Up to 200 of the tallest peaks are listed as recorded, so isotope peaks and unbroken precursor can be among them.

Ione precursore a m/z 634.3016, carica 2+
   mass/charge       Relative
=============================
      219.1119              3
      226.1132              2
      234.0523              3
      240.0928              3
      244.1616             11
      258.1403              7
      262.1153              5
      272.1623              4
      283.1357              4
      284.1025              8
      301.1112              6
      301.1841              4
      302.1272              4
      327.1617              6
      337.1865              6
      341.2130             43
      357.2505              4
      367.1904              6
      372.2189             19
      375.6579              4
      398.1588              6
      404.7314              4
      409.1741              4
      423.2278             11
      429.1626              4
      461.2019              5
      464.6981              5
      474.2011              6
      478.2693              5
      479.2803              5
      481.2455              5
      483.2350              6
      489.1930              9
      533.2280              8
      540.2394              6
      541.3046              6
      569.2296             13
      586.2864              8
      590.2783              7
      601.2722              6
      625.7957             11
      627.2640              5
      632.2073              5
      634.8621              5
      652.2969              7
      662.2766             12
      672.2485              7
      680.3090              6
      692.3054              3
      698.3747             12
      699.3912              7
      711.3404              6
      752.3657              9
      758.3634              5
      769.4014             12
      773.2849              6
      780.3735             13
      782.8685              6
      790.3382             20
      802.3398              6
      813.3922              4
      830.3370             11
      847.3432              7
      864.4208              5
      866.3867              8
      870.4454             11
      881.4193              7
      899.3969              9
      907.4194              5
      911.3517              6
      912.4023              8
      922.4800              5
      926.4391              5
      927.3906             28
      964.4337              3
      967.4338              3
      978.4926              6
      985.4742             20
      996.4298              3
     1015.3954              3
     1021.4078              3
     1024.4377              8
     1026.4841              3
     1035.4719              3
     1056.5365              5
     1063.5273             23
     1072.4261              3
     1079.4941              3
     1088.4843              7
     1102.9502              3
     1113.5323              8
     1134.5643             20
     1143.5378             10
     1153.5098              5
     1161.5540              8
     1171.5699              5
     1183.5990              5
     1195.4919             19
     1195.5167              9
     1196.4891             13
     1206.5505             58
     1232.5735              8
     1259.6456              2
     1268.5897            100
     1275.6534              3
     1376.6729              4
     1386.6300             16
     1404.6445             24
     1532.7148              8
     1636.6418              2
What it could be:
  PGQDTYQHPPK, probability 0.99
Calculated monoisotopic mass: 1266.5993 Da
Precursor error: -8.4 ppm
Intensity explained: 23%
Backbone bonds with an ion: 8 of 10
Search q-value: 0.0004
Protein match: Aconitate hydratase, mitochondrial (Aco2, Q99KI0)
Protein positions: 539-549
Species: Mus musculus
Neutral mass: 1266.589 Da
Residues the ladder does not order: P1-G2, P10-K11
Annotated peaks: 244.1616 -> y2, 341.2130 -> y3, 478.2693 -> y4, 769.4014 -> y6, 870.4454 -> y7, 985.4742 -> y8, 1113.5323 -> y9, 283.1357 -> b3, 398.1588 -> b4, 662.2766 -> b6, 790.3382 -> b7, 927.3906 -> b8, 1024.4377 -> b9, 752.3657 -> y6-17, 1153.5098 -> y10-17, 899.3969 -> a8, 625.7957 -> prec-17^2+, 301.1112 -> int. GQD

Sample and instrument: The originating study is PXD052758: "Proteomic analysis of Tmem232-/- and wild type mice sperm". The specimen is from Mus musculus. Sample details: material: sperm from caudal epididymis; time: 8 weeks old; multiplexed genotypes: Tmem232 knockout and wild type. The protease here was trypsin. The instrument used was timsTOF Pro. The peak lists were processed by MaxQuant, which moves fragments of known charge to their 1+ m/z.